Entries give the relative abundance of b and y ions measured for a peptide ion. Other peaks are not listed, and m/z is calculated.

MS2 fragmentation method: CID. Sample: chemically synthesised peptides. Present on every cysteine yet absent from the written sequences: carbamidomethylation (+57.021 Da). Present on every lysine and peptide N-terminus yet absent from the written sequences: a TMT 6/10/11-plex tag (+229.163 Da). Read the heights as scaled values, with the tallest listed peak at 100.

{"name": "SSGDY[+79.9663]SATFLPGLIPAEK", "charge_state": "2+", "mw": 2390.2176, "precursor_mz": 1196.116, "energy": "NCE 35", "peak_mz": [376.276, 505.318, 576.283, 673.408, 786.492, 819.312, 899.576, 906.344, 956.598, 977.381, 1053.651, 1078.429, 1166.735, 1225.498, 1313.803, 1338.582, 1414.851, 1435.634, 1485.888, 1492.656, 1572.920, 1605.740, 1718.824, 1815.877, 1987.998], "intensity": [6, 4, 10, 74, 15, 3, 3, 2, 5, 7, 100, 3, 16, 11, 7, 74, 6, 1, 2, 2, 2, 10, 32, 5, 1], "assignment": ["y1", "y2", "b4", "y4", "y5", "b5", "y6", "b6", "y7", "b7", "y8", "b8", "y9", "b9", "y10", "b10", "y11", "b11", "y12", "b12", "y13", "b13", "b14", "b15", "y16"]}

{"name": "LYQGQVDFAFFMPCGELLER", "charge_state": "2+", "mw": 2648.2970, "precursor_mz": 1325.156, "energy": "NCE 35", "peak_mz": [417.246, 506.318, 530.330, 634.376, 659.372, 691.398, 716.394, 735.349, 808.884, 819.456, 866.397, 876.424, 915.931, 918.525, 973.477, 979.961, 1008.471, 1033.552, 1072.501, 1104.518, 1154.032, 1180.620, 1251.586, 1398.654, 1469.692, 1545.794, 1616.760, 1676.834, 1731.787, 1830.855, 1933.918, 1958.914], "intensity": [2, 15, 8, 20, 2, 13, 5, 1, 1, 34, 2, 8, 3, 20, 86, 4, 3, 100, 2, 32, 7, 25, 61, 52, 21, 31, 57, 28, 19, 6, 2, 3], "assignment": ["y3", "b2", "y4", "b3", "y5", "b4", "y6", "y12^2+", "y13^2+", "b5", "y14^2+", "y7", "y15^2+", "b6", "y8", "y16^2+", "y17^2+", "b7", "y18^2+", "y9", "y19^2+", "b8", "y10", "y11", "y12", "b11", "y13", "b12", "y14", "y15", "b14", "y16"]}

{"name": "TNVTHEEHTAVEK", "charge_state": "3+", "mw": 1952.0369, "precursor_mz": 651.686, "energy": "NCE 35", "peak_mz": [302.697, 331.218, 376.276, 391.722, 445.261, 456.243, 457.269, 505.318, 520.764, 521.790, 544.329, 586.311, 589.294, 604.387, 639.817, 645.377, 675.424, 705.365, 724.870, 754.899, 776.472, 782.436, 789.391, 811.920, 911.478, 913.530, 1040.521, 1042.573, 1171.616], "intensity": [1, 2, 24, 5, 2, 15, 15, 58, 40, 10, 10, 6, 61, 57, 74, 63, 100, 3, 40, 2, 60, 14, 26, 3, 33, 14, 29, 9, 1], "assignment": ["y3^2+", "b1", "y1", "b5^2+", "b2", "b6^2+", "y6^2+", "y2", "b7^2+", "y7^2+", "b3", "y8^2+", "b8^2+", "y3", "b9^2+", "b4", "y4", "y10^2+", "b11^2+", "y11^2+", "y5", "b5", "b12^2+", "y12^2+", "b6", "y6", "b7", "y7", "y8"]}

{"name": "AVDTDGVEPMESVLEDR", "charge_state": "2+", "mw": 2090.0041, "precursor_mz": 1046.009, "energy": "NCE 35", "peak_mz": [301.207, 400.276, 515.303, 532.273, 602.779, 616.350, 631.341, 718.373, 731.377, 788.399, 847.416, 887.467, 978.456, 1016.510, 1075.509, 1204.551, 1244.603, 1303.620, 1360.641, 1373.646, 1460.678, 1475.668, 1559.746, 1576.716, 1672.830, 1691.743, 1790.811, 1801.873, 1916.900], "intensity": [3, 11, 56, 2, 2, 6, 2, 17, 100, 9, 4, 20, 2, 54, 61, 17, 4, 4, 100, 10, 2, 6, 7, 39, 3, 10, 6, 5, 15], "assignment": ["b1", "b2", "b3", "y4", "y10^2+", "b4", "y5", "y6", "b5", "b6", "y7", "b7", "y8", "b8", "y9", "y10", "b10", "y11", "y12", "b11", "b12", "y13", "b13", "y14", "b14", "y15", "y16", "b15", "b16"]}

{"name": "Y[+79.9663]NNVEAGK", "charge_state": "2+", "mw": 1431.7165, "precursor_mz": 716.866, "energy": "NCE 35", "peak_mz": [317.192, 366.726, 376.276, 423.748, 433.297, 473.200, 480.769, 504.334, 587.243, 633.377, 701.286, 732.445, 800.354, 846.488, 929.397, 960.531, 1000.434, 1057.455], "intensity": [3, 5, 91, 2, 53, 55, 5, 100, 41, 83, 90, 19, 45, 17, 88, 19, 45, 29], "assignment": ["y4^2+", "y5^2+", "y1", "y6^2+", "y2", "b1", "y7^2+", "y3", "b2", "y4", "b3", "y5", "b4", "y6", "b5", "y7", "b6", "b7"]}

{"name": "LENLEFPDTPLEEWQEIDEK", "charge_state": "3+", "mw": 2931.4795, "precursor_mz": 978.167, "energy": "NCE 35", "peak_mz": [343.254, 376.276, 472.297, 495.769, 505.318, 586.340, 588.809, 620.345, 653.330, 699.424, 717.851, 733.429, 774.393, 822.920, 828.466, 862.472, 873.443, 930.957, 990.531, 1053.017, 1072.588, 1117.539, 1174.081, 1176.610, 1187.615, 1231.102, 1288.662, 1295.624, 1305.652, 1385.715, 1434.695, 1498.799, 1627.842, 1644.832, 1756.884, 1942.964], "intensity": [4, 32, 10, 2, 24, 9, 6, 47, 7, 17, 8, 32, 4, 42, 100, 40, 16, 32, 14, 25, 10, 7, 4, 16, 14, 4, 32, 2, 8, 1, 4, 6, 4, 4, 5, 1], "assignment": ["b1", "y1", "b2", "y6^2+", "y2", "b3", "y7^2+", "y3", "y8^2+", "b4", "y9^2+", "y4", "y10^2+", "y11^2+", "b5", "y5", "y12^2+", "y13^2+", "y6", "y15^2+", "b7", "y16^2+", "y17^2+", "y7", "b8", "y18^2+", "b9", "y19^2+", "y8", "b10", "y9", "b11", "b12", "y11", "b13", "b14"]}

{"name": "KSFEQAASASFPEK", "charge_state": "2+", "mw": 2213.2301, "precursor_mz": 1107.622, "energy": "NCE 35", "peak_mz": [376.276, 505.318, 587.428, 602.371, 610.856, 654.372, 674.460, 689.890, 733.406, 749.440, 770.896, 821.529, 836.472, 855.467, 907.509, 919.988, 950.571, 994.541, 1065.578, 1078.630, 1136.615, 1149.667, 1220.704, 1264.673, 1307.736, 1378.773, 1393.716, 1465.805, 1540.785, 1612.874, 1627.817, 1709.926, 1838.969], "intensity": [24, 5, 18, 100, 5, 5, 7, 3, 11, 29, 1, 8, 33, 1, 17, 5, 36, 39, 24, 30, 13, 24, 30, 14, 14, 21, 7, 26, 6, 44, 17, 1, 16], "assignment": ["y1", "y2", "b1", "y3", "b7^2+", "b8^2+", "b2", "b9^2+", "b10^2+", "y4", "y12^2+", "b3", "y5", "b12^2+", "y6", "b13^2+", "b4", "y7", "y8", "b5", "y9", "b6", "b7", "y10", "b8", "b9", "y11", "b10", "y12", "b11", "y13", "b12", "b13"]}

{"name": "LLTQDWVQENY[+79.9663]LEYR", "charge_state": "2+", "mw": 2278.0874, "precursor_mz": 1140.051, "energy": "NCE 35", "peak_mz": [338.182, 343.254, 456.338, 467.225, 557.386, 580.309, 597.745, 647.279, 685.445, 740.319, 797.832, 800.472, 823.339, 861.862, 912.385, 937.382, 968.927, 986.551, 1066.424, 1085.619, 1194.483, 1213.678, 1293.551, 1342.720, 1456.763, 1479.630, 1594.657, 1699.793, 1722.716, 1812.877, 1823.764, 1936.848, 1941.920], "intensity": [7, 12, 22, 3, 12, 4, 1, 2, 13, 2, 2, 100, 8, 4, 8, 20, 8, 25, 12, 43, 4, 18, 17, 13, 6, 67, 15, 2, 2, 3, 10, 6, 6], "assignment": ["y2", "b1", "b2", "y3", "b3", "y4", "y8^2+", "y9^2+", "b4", "y10^2+", "y11^2+", "b5", "y5", "y12^2+", "y13^2+", "y6", "y14^2+", "b6", "y7", "b7", "y8", "b8", "y9", "b9", "b10", "y10", "y11", "b11", "y12", "b12", "y13", "y14", "b13"]}

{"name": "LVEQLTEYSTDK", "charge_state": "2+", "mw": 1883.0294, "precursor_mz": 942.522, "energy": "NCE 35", "peak_mz": [343.254, 376.276, 442.323, 491.303, 571.365, 592.350, 593.314, 679.382, 699.424, 812.508, 842.446, 913.556, 971.488, 1042.598, 1072.536, 1185.620, 1205.661, 1292.694, 1313.679, 1393.741, 1442.721, 1508.768, 1541.790], "intensity": [32, 100, 34, 14, 58, 17, 3, 53, 71, 68, 80, 32, 29, 59, 76, 41, 41, 12, 36, 2, 38, 77, 30], "assignment": ["b1", "y1", "b2", "y2", "b3", "y3", "y8^2+", "y4", "b4", "b5", "y5", "b6", "y6", "b7", "y7", "y8", "b8", "b9", "y9", "b10", "y10", "b11", "y11"]}

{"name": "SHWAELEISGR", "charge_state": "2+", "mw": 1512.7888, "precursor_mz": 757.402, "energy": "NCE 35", "peak_mz": [232.140, 317.202, 319.172, 420.714, 432.257, 454.261, 477.256, 530.775, 541.777, 561.299, 598.319, 599.304, 640.340, 641.835, 670.346, 674.383, 711.378, 803.426, 840.420, 874.463, 953.504, 1060.542, 1082.547, 1195.631, 1197.601, 1282.663, 1339.684], "intensity": [1, 28, 8, 42, 60, 44, 17, 1, 40, 15, 13, 12, 46, 10, 3, 100, 37, 40, 77, 92, 33, 79, 76, 18, 44, 4, 7], "assignment": ["y2", "b1", "y3", "b5^2+", "y4", "b2", "b6^2+", "y9^2+", "b7^2+", "y5", "b8^2+", "y10^2+", "b3", "b9^2+", "b10^2+", "y6", "b4", "y7", "b5", "y8", "b6", "y9", "b7", "b8", "y10", "b9", "b10"]}

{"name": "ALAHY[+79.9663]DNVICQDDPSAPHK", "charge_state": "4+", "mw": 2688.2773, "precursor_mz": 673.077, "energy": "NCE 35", "peak_mz": [257.171, 289.175, 301.207, 305.697, 311.697, 327.517, 341.216, 376.276, 384.732, 414.291, 433.212, 461.889, 485.328, 490.726, 499.584, 513.335, 547.747, 548.285, 597.281, 608.963, 610.387, 612.315, 622.387, 653.823, 681.424, 689.973, 692.330, 733.839, 735.659, 748.872, 759.338, 768.457, 772.010, 797.033, 798.406, 855.428, 865.509, 912.895, 961.421, 980.536, 1004.937, 1034.456, 1040.456, 1088.982, 1094.487, 1095.563, 1102.985, 1193.555, 1195.046, 1306.639], "intensity": [10, 1, 2, 24, 1, 1, 3, 31, 3, 3, 87, 2, 6, 33, 8, 10, 34, 29, 65, 10, 31, 10, 7, 67, 5, 5, 29, 11, 5, 40, 3, 5, 3, 3, 9, 35, 12, 100, 2, 5, 1, 1, 3, 1, 2, 4, 1, 6, 3, 7], "assignment": ["y2^2+", "y6^3+", "b1", "y3^2+", "b4^2+", "y7^3+", "y4^2+", "y1", "y5^2+", "b2", "b5^2+", "y10^3+", "b3", "b6^2+", "y11^3+", "y2", "b7^2+", "y8^2+", "b8^2+", "y14^3+", "y3", "y9^2+", "b4", "b9^2+", "y4", "y15^3+", "y10^2+", "b10^2+", "y16^3+", "y11^2+", "y17^3+", "y5", "b18^3+", "y18^3+", "y12^2+", "y13^2+", "y6", "b13^2+", "b14^2+", "y7", "b15^2+", "y15^2+", "b16^2+", "b17^2+", "b7", "y8", "y16^2+", "b8", "y18^2+", "b9"]}

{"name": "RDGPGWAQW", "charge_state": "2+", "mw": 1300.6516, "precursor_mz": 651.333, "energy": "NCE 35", "peak_mz": [205.097, 328.190, 333.156, 356.701, 386.271, 404.193, 449.740, 485.259, 501.298, 549.288, 558.320, 590.272, 712.394, 744.346, 801.368, 898.473, 916.395, 969.510, 1097.569], "intensity": [3, 3, 2, 3, 5, 5, 9, 18, 40, 70, 100, 2, 6, 5, 28, 11, 1, 10, 5], "assignment": ["y1", "b4^2+", "y2", "b5^2+", "b1", "y3", "b6^2+", "b7^2+", "b2", "b8^2+", "b3", "y4", "b5", "y6", "y7", "b6", "y8", "b7", "b8"]}

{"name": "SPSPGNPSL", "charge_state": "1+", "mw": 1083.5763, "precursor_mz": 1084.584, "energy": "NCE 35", "peak_mz": [316.187, 317.202, 501.287, 584.304, 655.361, 671.336, 768.389, 769.404, 866.457, 953.489], "intensity": [2, 3, 24, 36, 8, 3, 64, 100, 6, 14], "assignment": ["y3", "b1", "b3", "y6", "b5", "y7", "y8", "b6", "b7", "b8"]}

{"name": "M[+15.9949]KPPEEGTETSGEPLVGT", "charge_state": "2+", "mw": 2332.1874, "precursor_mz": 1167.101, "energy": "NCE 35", "peak_mz": [486.292, 734.464, 737.387, 759.388, 787.910, 831.516, 860.436, 924.458, 972.985, 1029.527, 1057.612, 1079.061, 1107.572, 1147.548, 1186.654, 1243.676, 1276.590, 1344.723, 1473.766, 1574.814, 1599.738, 1661.846, 1718.867, 1847.910, 1956.996], "intensity": [13, 11, 3, 1, 4, 6, 6, 82, 13, 50, 5, 100, 32, 2, 7, 1, 1, 2, 9, 6, 15, 5, 3, 42, 2], "assignment": ["y5", "b2", "b9^2+", "y8", "b10^2+", "b3", "y9", "b13^2+", "b14^2+", "b15^2+", "b5", "b16^2+", "b17^2+", "y12", "b6", "b7", "y13", "b8", "b9", "b10", "y16", "b11", "b12", "b13", "y17"]}